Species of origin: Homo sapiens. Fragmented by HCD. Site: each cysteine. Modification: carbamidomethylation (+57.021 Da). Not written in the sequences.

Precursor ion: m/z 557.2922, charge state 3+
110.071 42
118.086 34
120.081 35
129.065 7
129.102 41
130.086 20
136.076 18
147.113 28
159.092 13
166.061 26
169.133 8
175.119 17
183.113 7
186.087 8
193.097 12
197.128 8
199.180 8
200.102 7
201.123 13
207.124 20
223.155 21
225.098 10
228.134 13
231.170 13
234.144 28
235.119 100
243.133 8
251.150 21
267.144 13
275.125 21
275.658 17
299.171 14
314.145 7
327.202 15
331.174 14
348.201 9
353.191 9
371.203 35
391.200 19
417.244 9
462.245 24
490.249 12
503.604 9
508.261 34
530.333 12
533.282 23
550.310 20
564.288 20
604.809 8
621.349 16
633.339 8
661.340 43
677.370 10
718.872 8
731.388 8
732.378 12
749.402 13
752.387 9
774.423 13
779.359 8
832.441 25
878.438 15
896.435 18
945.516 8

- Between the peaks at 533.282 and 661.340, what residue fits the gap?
  Observed 128.058, residue mass 128.059, matched to glutamine (Q).

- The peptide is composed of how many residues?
  Its length is 14 residues.

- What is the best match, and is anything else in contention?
    PHINAQIM[Oxidation]QLHHSK (confidence 99%)

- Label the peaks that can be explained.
  110.071 [immonium H], 129.102 [y1-H2O], 130.086 [y1-NH3], 147.113 [y1], 186.087 [internal NA], 200.102 [internal AQ], 207.124 [a2], 223.155 [internal HI-CO], 225.098 [internal HS], 228.134 [internal IN], 234.144 [y2], 235.119 [b2], 251.150 [internal HI], 267.144 [b5++], 275.125 [internal HH], 299.171 [internal INA], 314.145 [internal NAQ], 331.174 [b6++], 348.201 [b3], 353.191 [y3-H2O], 371.203 [y3], 462.245 [b4], 490.249 [y4-H2O], 508.261 [y4], 533.282 [b5], 604.809 [y10++], 621.349 [y5], 661.340 [b6], 731.388 [y6-H2O], 732.378 [y6-NH3], 749.402 [y6], 774.423 [b7], 832.441 [y7-CH4SO], 896.435 [y7]

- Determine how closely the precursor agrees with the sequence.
  Calc. m/z 557.2912, error +1.8 ppm.

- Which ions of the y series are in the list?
  y1, y2, y3, y4, y5, y6, y7 and y10.

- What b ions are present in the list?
  b2, b3, b4, b5, b6 and b7.

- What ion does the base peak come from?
  m/z 235.119 is assigned as b2, that is, the first 2 residues (PH), charge 1+.